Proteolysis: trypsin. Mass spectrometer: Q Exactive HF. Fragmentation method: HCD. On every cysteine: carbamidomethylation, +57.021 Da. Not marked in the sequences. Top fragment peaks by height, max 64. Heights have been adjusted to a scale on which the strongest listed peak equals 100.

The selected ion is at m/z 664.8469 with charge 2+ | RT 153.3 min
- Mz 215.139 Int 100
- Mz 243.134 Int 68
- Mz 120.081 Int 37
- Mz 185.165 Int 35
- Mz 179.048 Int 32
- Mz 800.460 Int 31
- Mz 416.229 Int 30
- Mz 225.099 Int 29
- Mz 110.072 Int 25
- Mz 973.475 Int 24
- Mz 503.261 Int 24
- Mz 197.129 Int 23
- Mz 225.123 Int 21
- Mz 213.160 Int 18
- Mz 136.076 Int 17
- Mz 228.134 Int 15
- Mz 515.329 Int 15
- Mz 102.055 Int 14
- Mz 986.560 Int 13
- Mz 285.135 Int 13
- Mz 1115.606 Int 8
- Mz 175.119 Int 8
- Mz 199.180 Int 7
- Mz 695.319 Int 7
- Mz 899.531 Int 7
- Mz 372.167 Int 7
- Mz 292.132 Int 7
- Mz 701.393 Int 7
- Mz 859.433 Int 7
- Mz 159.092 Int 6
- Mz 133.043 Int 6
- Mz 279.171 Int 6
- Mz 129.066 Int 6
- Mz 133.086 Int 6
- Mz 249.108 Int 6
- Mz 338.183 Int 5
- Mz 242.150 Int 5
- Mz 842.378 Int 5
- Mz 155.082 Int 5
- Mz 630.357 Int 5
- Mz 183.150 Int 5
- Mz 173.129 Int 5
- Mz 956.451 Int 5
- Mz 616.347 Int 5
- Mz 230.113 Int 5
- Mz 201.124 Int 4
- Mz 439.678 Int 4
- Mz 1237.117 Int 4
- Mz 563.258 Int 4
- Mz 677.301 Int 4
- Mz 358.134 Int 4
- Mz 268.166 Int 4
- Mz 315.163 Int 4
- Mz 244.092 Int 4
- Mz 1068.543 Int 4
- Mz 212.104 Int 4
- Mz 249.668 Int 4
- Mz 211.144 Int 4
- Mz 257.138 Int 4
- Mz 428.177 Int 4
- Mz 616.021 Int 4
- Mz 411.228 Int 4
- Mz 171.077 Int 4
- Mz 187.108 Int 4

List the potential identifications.
ELINNELSHFL - 99%

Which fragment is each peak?
279.171 y2, 416.229 y3, 503.261 y4, 616.347 y5, 859.433 y7, 973.475 y8, 243.134 b2, 956.451 y8-NH3, 1068.543 y9-H2O, 225.123 b2-H2O, 102.055 a1, 215.139 a2, 173.129 int. LS-CO, 201.124 int. LS, 225.099 int. SH, 228.134 int. IN, 244.092 int. NE, 257.138 int. HF-CO, 285.135 int. HF, 338.183 int. LSH, 358.134 int. NNE, 372.167 int. SHF, 110.072 Imm-H, 120.081 Imm-F